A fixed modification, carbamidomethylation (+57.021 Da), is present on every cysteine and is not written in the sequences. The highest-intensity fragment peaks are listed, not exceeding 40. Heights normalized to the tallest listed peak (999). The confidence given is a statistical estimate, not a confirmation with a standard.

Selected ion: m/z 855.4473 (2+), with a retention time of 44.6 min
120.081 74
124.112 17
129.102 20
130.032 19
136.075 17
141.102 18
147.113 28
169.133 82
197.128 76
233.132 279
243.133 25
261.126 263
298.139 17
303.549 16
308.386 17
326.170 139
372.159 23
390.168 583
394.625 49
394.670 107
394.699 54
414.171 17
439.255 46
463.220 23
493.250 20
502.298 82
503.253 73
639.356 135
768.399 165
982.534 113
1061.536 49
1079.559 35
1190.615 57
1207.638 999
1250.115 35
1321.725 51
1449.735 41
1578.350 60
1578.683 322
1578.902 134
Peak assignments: {"y10+": 1207.638, "b3+": 390.168, "a2+": 233.132, "b2+": 261.126, "y6+": 768.399, "b3-CH4SO+": 326.170, "y5+": 639.356, "y8+": 982.534, "y4+": 502.298, "b2-CH4SO+": 197.128, "b4+": 503.253, "y10-NH3+": 1190.615, "b4-CH4SO+": 439.255, "y1+": 147.113, "IE internal": 243.133, "b3-H2O+": 372.159, "y1-H2O+": 129.102, "HNQL internal": 493.250}
Suggested sequence: M[Oxidation]IELPQTIEHNQLK (0.99)
Mods: oxidation on M1
Formula: C74H124N20O24S
Intensity explained: 71%
Bonds covered: 8 of 13

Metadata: Sample species: Schistosoma mansoni. Sample conditions: material: esophageal fragment of adult worm; time: adult, 45 days after mouse infection. The protease used was trypsin. The peptides were measured on Q Exactive HF.